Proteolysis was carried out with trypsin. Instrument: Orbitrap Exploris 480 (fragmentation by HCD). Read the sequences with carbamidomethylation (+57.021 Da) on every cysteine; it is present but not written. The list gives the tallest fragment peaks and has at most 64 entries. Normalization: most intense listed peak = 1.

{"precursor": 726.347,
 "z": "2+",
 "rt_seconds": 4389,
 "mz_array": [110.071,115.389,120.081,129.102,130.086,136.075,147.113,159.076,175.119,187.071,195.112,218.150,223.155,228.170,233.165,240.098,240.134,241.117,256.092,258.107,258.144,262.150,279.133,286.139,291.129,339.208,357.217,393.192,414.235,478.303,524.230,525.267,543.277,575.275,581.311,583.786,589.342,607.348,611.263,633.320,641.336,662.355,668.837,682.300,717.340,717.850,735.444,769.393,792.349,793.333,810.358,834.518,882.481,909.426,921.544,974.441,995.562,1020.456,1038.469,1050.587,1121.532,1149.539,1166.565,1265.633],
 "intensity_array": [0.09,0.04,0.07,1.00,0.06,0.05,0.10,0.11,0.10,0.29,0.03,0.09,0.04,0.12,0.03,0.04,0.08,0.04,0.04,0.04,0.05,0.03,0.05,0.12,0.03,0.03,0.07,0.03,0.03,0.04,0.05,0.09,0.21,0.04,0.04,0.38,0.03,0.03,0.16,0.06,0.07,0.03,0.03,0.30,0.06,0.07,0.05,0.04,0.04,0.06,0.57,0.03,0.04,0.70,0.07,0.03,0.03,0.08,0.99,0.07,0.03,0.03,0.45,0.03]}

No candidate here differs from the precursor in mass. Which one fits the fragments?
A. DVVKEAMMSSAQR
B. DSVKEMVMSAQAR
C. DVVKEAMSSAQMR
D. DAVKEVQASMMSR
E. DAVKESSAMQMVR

It's D: DAVKEVQASMMSR. b and y ions matched to peaks: 5 for A, 2 for B, 3 for C, 18 for D and 13 for E.

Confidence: strong, 90%
Ions assigned: [(175.119, "y(1)"), (262.150, "y(2)"), (393.192, "y(3)"), (524.230, "y(4)"), (611.263, "y(5)"), (682.300, "y(6)"), (810.358, "y(7)"), (909.426, "y(8)"), (1038.469, "y(9)"), (1166.565, "y(10)"), (583.786, "y(10)^2+"), (1265.633, "y(11)"), (633.320, "y(11)^2+"), (668.837, "y(12)^2+"), (187.071, "b(2)"), (286.139, "b(3)"), (414.235, "b(4)"), (543.277, "b(5)"), (792.349, "y(7)-18"), (793.333, "y(7)-17"), (1020.456, "y(9)-18"), (1149.539, "y(10)-17"), (575.275, "y(10)-17^2+"), (525.267, "b(5)-18"), (159.076, "a(2)"), (258.144, "a(3)"), (717.340, "prec-18^2+"), (228.170, "int(VK)")]
Further peaks fit a co-eluting peptide: GSEQESVKEFLAK (2+, m/z 726.37): y(1) 147.113, y(2) 218.150, y(4) 478.303, y(5) 607.348, y(6) 735.444, y(8) 921.544, b(9) 974.441, y(9) 1050.587